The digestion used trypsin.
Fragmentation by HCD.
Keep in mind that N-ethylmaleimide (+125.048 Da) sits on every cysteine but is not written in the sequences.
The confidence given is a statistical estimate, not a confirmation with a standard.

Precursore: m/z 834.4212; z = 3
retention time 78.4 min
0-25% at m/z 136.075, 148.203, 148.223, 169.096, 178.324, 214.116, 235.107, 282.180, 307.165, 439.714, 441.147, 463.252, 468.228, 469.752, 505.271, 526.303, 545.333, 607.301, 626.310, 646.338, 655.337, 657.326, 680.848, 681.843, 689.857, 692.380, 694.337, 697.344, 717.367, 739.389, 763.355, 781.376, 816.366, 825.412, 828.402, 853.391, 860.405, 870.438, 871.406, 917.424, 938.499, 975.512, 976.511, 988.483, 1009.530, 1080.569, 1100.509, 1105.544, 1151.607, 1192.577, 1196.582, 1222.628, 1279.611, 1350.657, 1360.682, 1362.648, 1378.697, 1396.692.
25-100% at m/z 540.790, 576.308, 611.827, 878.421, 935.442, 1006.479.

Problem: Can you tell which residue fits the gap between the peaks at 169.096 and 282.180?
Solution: For a gap of 113.084, the match is leucine or isoleucine (L/I), with residue mass 113.084.

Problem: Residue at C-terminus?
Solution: It is lysine (K).

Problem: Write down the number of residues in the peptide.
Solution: It contains 27 residues.

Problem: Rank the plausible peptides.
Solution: PALPFPDTVAAAASSVAGPSSGSSTQK, probability 99%

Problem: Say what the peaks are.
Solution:
935.442: y10
1006.479: y11
878.421: y9
1080.569: b11
439.714: y9++
1378.697: b15-H2O
282.180: b3
1151.607: b12
526.303: b5
1009.530: b10
1105.544: y12
1279.611: y14
607.301: y6
938.499: b9
169.096: b2
694.337: y7
1192.577: y13
781.376: y8
917.424: y10-H2O
1350.657: y15
1396.692: b15
763.355: y8-H2O
988.483: y22++
860.405: y9-H2O
468.228: y10++
657.326: internal-PFPDTV
463.252: y4

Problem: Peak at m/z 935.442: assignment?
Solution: m/z 935.442 is identified as y10, representing the last 10 residues (GPSSGSSTQK), charge 1+.

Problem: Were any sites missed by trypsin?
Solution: Zero missed sites.